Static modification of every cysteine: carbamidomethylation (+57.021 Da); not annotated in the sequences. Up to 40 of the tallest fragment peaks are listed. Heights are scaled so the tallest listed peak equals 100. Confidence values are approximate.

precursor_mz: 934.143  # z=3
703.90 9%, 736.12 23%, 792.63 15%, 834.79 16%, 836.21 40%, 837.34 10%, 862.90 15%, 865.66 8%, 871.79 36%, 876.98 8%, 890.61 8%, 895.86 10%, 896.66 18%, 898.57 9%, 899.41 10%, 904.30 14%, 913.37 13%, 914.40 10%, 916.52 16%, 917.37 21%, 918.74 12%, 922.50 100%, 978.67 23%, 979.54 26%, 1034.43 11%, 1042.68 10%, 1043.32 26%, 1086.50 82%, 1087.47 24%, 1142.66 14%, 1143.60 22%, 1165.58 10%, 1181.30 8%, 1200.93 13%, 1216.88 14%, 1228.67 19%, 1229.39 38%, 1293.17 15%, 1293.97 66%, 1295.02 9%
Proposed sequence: ITEGDLSQLTASIRAPSGN[+0.9840]EEPCLLK (prob. 0.35) or other (prob. 0.65)
Observed mass: 2799.407 Da
Peak annotations: 836.21 -> y(15)^2+ | 871.79 -> y(16)^2+ | 896.66 -> y(25)^3+ | 899.41 -> b(18)^2+ | 922.50 -> y(17)^2+ | 1086.50 -> y(20)^2+ or b(21)^2+ | 1200.93 -> y(22)^2+ | 1229.39 -> y(23)^2+ | 1293.97 -> y(24)^2+

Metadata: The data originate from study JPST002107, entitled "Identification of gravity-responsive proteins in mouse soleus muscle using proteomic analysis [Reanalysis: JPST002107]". The sample analysed here came from Mus musculus. The protease here was trypsin. Note that the data were acquired on LTQ Orbitrap Elite with CID fragmentation. Fragment tolerance: 0.5 m/z.